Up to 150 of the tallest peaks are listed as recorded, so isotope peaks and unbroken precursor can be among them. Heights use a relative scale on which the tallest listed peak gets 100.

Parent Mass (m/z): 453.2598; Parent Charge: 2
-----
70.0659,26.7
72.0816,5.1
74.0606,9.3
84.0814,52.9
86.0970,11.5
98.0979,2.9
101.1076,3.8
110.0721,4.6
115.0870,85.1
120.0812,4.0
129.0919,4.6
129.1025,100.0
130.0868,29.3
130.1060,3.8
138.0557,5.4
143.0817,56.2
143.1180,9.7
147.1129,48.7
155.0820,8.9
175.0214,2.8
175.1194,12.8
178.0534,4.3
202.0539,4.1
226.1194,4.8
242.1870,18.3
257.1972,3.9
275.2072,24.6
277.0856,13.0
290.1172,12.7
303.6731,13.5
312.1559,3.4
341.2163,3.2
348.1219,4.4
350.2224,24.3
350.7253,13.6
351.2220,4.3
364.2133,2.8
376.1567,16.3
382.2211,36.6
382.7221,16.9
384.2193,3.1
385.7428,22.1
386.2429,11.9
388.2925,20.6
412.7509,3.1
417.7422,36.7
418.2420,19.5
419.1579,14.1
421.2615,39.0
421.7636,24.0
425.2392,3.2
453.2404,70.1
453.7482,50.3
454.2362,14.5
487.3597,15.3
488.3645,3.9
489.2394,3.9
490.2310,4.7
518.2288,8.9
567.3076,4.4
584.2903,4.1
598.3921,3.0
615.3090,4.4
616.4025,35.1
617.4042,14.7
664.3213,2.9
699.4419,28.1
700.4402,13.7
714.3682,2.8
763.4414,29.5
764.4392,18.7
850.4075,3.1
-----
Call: AAM(+15.99)EVLKK [confident, 99%]
Modified residues: oxidation on M3; Formula: C39H72N10O12S; Theoretical neutral mass: 904.5052 Da; Error: -0.2 ppm; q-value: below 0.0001; Order not fixed by the main ion series: none
Fragment ions:
129.1025	y1-H2O
115.0870	a2
143.0817	b2
84.0814	immonium K-NH3
147.1129	y1
421.2615	precursor-CH4SO²⁺
417.7422	y7²⁺
382.2211	y6²⁺
616.4025	y5
763.4414	y6
130.0868	y1-NH3
699.4419	y6-CH4SO
275.2072	y2
350.2224	y6-CH4SO²⁺
421.7636	precursor-CH4SO²⁺ M+1
385.7428	y7-CH4SO²⁺
388.2925	y3
418.2420	y7²⁺ M+1
764.4392	y6 M+1
242.1870	LK internal
382.7221	y6²⁺ M+1
376.1567	M(+15.99)EV internal
487.3597	y4
617.4042	y5 M+1
419.1579	b4
700.4402	y6-CH4SO M+1
350.7253	y6-CH4SO²⁺ M+1
277.0856	M(+15.99)E internal
290.1172	b3
386.2429	y7-CH4SO²⁺ M+1
86.0970	immonium L/I
518.2288	b5
72.0816	immonium V
226.1194	b3-CH4SO
490.2310	a5
348.1219	AM(+15.99)E internal
489.2394	M(+15.99)EVL internal
257.1972	y2-H2O
488.3645	y4 M+1
130.1060	y1-H2O M+1
101.1076	immonium K
598.3921	y5-H2O

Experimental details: The sample originates from Burkholderia sp. H5.7(2011). Two Burkholderia strains isolated from uranium-contaminated soil were grown in microcosms with or without uranyl nitrate to study how they cope with uranium stress. Cell proteomes from treated and untreated cultures at day 1, the time of maximum uranium depletion, were compared by label-free shotgun proteomics alongside genome sequencing. Sample conditions: strain: SRS-46; genome: SAMN08567954; material: cells; treatment: untreated (no uranium); dose: 0 µM uranium; time: 1 day; medium: 4 M medium with 0.04% yeast extract. enzyme=trypsin. These spectra were measured on Q Exactive.